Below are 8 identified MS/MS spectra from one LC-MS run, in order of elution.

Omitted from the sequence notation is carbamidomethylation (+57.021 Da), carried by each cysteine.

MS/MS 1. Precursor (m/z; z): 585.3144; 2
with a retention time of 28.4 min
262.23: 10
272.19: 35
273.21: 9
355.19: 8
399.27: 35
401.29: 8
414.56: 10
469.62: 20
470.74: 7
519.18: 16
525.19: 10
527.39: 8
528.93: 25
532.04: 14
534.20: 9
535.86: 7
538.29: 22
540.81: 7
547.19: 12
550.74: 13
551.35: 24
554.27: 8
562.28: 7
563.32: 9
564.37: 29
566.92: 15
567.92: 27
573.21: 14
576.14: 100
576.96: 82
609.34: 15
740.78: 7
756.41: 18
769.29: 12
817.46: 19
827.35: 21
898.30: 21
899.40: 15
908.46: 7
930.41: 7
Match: LTQAFAHEPR, 95%; ITQAFAHEPR, 5%
The sequence fits with Ile and with Leu.
Peak labels for the leading candidate: 272.19 = y2; 401.29 = y3; 528.93 = y9++; 538.29 = y4; 576.14 = precursor-H2O++; 609.34 = y5; 756.41 = y6; 769.29 = b7; 827.35 = y7

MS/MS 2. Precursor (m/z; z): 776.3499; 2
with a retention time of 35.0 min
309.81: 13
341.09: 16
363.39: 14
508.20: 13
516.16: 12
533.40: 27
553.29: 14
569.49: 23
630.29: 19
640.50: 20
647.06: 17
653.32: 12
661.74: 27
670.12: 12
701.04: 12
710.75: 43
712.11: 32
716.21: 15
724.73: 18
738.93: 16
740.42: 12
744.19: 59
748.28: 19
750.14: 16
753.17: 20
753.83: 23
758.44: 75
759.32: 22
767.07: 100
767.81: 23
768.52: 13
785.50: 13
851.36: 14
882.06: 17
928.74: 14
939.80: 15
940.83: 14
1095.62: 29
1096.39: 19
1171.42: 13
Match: DNAGVDEGM[Oxidation]NGLSTR, 99%
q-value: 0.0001
Peak labels: 341.09 = b4-NH3; 363.39 = y3; 533.40 = y5; 740.42 = b8-H2O; 758.44 = b8; 759.32 = b8 M+1; 767.07 = precursor-H2O++; 851.36 = y8; 1095.62 = y10; 1171.42 = b12-H2O

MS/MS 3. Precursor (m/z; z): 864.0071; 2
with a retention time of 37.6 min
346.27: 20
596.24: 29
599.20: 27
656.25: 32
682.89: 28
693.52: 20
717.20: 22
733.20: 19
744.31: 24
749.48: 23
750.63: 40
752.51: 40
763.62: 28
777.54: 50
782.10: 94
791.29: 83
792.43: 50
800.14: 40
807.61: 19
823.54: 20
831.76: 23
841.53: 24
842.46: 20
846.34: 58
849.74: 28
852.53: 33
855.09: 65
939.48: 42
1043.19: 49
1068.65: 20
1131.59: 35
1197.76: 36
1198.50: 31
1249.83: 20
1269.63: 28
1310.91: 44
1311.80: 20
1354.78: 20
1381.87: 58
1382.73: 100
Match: VGTVNRAQLEEIAKAK, 90%
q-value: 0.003
Peak labels: 346.27 = y3; 656.25 = b12++; 791.29 = b15++; 855.09 = precursor-H2O++; 939.48 = b9; 1068.65 = b10; 1197.76 = b11; 1310.91 = b12; 1311.80 = b12 M+1; 1381.87 = b13

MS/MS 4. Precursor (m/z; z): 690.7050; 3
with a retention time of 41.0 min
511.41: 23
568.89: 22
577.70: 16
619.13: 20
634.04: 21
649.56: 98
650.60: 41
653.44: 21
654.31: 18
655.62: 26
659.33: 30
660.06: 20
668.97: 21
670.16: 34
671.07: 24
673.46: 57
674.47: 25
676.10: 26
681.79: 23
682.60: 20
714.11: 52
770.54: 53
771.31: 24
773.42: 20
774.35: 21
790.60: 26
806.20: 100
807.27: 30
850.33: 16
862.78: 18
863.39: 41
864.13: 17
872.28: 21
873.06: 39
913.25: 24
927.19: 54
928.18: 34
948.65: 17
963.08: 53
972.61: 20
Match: ARVPGATPERFDEIANQAK, 90%
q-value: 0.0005
Peak labels: 649.56 = b12++; 653.44 = b7; 714.11 = b13++; 770.54 = b14++; 773.42 = y7; 806.20 = b15++; 927.19 = b17++

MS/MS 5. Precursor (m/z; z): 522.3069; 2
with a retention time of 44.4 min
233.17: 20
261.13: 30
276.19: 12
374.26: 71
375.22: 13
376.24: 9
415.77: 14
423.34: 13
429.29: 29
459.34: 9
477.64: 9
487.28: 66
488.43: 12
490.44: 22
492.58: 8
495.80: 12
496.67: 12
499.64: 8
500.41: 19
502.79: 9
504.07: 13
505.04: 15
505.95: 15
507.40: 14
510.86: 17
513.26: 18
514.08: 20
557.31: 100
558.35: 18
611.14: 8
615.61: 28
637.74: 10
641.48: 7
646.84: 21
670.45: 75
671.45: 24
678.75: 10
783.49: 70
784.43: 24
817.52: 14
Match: M[Oxidation]ILLGAPGAGK, 99%
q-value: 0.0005
Peak labels: 233.17 = a2; 261.13 = b2; 374.26 = b3; 375.22 = b3 M+1; 429.29 = y5; 459.34 = a4; 487.28 = b4; 488.43 = b4 M+1; 500.41 = y6; 513.26 = precursor-H2O++; 557.31 = y7; 558.35 = y7 M+1; 670.45 = y8; 671.45 = y8 M+1; 783.49 = y9; 784.43 = y9 M+1

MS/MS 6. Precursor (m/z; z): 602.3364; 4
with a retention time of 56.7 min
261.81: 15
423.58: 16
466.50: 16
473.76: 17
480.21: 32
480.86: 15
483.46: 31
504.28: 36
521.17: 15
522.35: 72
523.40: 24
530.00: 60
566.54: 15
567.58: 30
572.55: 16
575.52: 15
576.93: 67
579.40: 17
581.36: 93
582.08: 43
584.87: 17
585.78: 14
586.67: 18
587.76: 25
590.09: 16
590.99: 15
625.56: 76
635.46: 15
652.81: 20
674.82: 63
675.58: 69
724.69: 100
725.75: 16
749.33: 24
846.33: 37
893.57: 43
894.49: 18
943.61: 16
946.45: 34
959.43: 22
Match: M[Oxidation]RNALDEIVVDGIKTNVPLHR, 90%
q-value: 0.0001
Peak labels: 261.81 = y4++; 423.58 = b7++; 480.21 = b8++; 483.46 = y13+++; 504.28 = y4-H2O; 522.35 = y4; 523.40 = y4 M+1; 530.00 = b9++; 567.58 = y10++; 579.40 = b10++; 625.56 = y11++; 674.82 = y12++; 724.69 = y13++; 846.33 = b7; 893.57 = b16++; 959.43 = b8 or y17++

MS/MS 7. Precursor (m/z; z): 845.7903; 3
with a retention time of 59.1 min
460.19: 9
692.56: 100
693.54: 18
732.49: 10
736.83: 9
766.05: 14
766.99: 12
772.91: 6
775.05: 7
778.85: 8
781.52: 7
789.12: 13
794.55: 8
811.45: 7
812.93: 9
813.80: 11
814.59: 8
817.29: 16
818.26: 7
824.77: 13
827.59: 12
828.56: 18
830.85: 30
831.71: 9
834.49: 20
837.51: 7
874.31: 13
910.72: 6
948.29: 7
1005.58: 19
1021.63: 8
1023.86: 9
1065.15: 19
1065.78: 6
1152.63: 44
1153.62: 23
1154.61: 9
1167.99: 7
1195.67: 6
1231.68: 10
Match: AEPGRVQVSVEPPIAGMTIDNQVK, 90%
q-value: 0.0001
Peak labels: 692.56 = y13++; 766.05 = b15++; 794.55 = b16++; 817.29 = y7; 818.26 = y7 M+1; 837.51 = b8; 910.72 = b18++; 1005.58 = y9; 1152.63 = b11; 1153.62 = b11 M+1; 1167.99 = y22++; 1231.68 = b12-H2O

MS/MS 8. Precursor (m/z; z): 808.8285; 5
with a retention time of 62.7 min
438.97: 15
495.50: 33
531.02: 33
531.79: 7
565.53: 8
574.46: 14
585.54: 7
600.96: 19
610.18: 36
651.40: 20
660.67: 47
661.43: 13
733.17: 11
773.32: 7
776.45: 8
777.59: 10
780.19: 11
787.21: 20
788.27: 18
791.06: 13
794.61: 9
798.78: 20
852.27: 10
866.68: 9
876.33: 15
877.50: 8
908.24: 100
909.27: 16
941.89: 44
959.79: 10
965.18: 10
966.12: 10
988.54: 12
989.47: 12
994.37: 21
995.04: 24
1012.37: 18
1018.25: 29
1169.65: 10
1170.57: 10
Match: KHSGLAGPGAIASATPAPVHEFVLLDSDKAPQNWSIDSR, 90%
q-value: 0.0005
Peak labels: 495.50 = b11++; 531.02 = b12++; 574.46 = b13++; 610.18 = b14++; 651.40 = b7 or y11++; 660.67 = b15++; 876.33 = b10; 941.89 = y25+++; 994.37 = y27+++

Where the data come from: Digest: trypsin. Note that the data were acquired on Orbitrap Fusion with CID fragmentation. Fragment m/z values are accurate only to about 0.5.